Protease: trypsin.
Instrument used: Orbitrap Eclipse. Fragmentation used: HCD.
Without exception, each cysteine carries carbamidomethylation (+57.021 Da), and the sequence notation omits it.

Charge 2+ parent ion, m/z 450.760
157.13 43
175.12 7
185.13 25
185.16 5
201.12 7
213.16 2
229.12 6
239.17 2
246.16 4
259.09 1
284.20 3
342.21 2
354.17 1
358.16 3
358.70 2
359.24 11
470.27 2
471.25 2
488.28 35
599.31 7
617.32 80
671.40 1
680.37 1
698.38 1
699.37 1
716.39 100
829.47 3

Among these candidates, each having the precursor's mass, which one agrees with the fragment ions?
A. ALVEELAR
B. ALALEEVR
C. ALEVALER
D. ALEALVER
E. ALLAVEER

(A)
Per candidate, the matched b and y ions number 10 for A, 5 for B, 6 for C, 5 for D and 5 for E.

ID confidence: confident, 99%
Fragment assignments:
y1	175.12
y2	246.16
y3	359.24
y4	488.28
y5	617.32
y6	716.39
y6^2	358.70
y7	829.47
b2	185.13
b3	284.20
y3-NH3	342.21
y4-H2O	470.27
y4-NH3	471.25
y5-H2O	599.31
y6-H2O	698.38
a2	157.13
int LV-CO	185.16
int VE-CO	201.12
int LV	213.16
int VE	229.12
int EE	259.09
int VEE	358.16